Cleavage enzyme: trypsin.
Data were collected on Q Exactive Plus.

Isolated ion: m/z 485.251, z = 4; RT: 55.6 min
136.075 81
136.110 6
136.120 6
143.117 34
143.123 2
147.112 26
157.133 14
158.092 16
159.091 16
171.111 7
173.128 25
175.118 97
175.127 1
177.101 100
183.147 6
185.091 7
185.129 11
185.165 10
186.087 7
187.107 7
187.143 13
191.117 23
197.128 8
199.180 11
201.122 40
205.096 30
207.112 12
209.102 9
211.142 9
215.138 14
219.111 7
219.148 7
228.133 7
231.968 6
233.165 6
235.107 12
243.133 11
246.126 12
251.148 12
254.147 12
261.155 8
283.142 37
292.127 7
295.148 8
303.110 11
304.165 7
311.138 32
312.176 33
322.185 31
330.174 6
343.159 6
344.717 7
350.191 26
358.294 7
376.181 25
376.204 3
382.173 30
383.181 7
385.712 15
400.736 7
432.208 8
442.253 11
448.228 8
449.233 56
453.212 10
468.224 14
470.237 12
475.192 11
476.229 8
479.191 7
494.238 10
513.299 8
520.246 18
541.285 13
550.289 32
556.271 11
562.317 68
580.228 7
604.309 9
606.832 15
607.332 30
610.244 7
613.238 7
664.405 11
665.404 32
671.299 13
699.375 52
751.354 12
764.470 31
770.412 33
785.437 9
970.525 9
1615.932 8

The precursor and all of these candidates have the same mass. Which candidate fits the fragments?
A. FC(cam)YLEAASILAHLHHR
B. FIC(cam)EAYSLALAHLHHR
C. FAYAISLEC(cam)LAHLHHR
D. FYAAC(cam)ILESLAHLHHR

The answer is D.

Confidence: 0.99
Labelled peaks:
ion	m/z
immonium Y	136.075
LA-CO internal	157.133
y1-NH3	158.092
SL-CO internal	173.128
y1	175.118
LA internal	185.129
SL internal	201.122
YA-CO internal	207.112
AH internal	209.102
LE-CO internal	215.138
YA internal	235.107
LE internal	243.133
HL internal	251.148
a2	283.142
y2-NH3	295.148
AAC(cam) internal	303.110
b2	311.138
y2	312.176
LAH internal	322.185
y5^2	350.191
b3	382.173
y6^2	385.712
y3-NH3	432.208
y7^2	442.253
y3	449.233
b4	453.212
y9-H2O^2	541.285
y9^2	550.289
y4	562.317
y10^2	606.832
b5	613.238
y5	699.375
y6	770.412
y8	970.525